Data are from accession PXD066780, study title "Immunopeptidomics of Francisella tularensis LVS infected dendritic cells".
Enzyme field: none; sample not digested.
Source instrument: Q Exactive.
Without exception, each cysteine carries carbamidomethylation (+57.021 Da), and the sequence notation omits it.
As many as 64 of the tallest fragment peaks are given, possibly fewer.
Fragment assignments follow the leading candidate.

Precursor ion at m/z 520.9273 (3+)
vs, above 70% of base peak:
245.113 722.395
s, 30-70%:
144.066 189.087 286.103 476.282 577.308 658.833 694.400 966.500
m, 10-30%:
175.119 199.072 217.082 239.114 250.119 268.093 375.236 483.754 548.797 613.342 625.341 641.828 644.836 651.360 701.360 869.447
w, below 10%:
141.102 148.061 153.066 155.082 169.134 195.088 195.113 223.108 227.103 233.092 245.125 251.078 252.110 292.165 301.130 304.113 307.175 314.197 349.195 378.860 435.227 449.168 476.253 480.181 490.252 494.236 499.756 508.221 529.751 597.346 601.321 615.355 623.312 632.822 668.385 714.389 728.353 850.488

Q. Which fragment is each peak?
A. y1 +E 148.061, y2 +P 245.113, y7 701.360, y9 +PA 869.447, y9++ 435.227, y10 +P 966.500, y10++ 483.754, b2 +DT 217.082, b3 +S 304.113, b12++ 623.312, b13++ +A 658.833, y2-H2O 227.103, b2-H2O 199.072, b3-H2O 286.103, b4-H2O 449.168, a2 189.087, int SYKP 476.253

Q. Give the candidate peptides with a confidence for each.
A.
1. DTSYKPPAGRTAAPE - 0.99